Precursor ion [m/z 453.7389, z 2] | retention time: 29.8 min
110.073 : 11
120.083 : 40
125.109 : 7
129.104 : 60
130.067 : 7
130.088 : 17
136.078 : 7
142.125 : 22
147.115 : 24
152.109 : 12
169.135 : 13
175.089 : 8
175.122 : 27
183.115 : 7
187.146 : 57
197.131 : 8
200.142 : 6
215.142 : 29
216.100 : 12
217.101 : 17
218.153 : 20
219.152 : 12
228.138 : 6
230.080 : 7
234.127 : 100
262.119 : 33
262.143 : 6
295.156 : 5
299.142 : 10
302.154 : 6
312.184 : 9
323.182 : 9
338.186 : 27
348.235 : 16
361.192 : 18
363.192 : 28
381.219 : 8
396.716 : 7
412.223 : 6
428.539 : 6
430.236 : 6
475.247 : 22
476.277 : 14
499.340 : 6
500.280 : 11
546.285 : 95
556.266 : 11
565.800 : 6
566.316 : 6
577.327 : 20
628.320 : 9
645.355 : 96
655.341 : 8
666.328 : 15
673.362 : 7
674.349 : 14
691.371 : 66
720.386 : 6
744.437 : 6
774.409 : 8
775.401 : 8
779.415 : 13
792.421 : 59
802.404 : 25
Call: NFVAYHR
Confidence: secure
Calculated mass: 905.4508 Da | Precursor error: +13.7 ppm | Intensity explained: 44% | Bond coverage: 6 of 6 | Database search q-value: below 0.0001
Fragment annotation:
y1 +R	175.122
y2 +H	312.184
y3 +Y	475.247
y4 +A	546.285
y5 +V	645.355
y5++	323.182
y6 +F	792.421
y6++	396.716
b2 +NF	262.119
b3 +V	361.192
y2-NH3	295.156
y5-NH3	628.320
y6-NH3	775.401
a2	234.127
immonium H	110.073
immonium F	120.083
immonium Y	136.078

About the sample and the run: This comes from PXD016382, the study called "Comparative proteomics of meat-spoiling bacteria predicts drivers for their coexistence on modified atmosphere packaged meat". The protein sample was treated with trypsin for digestion. Peptides were fragmented with HCD and the spectra were recorded on Q Exactive HF-X.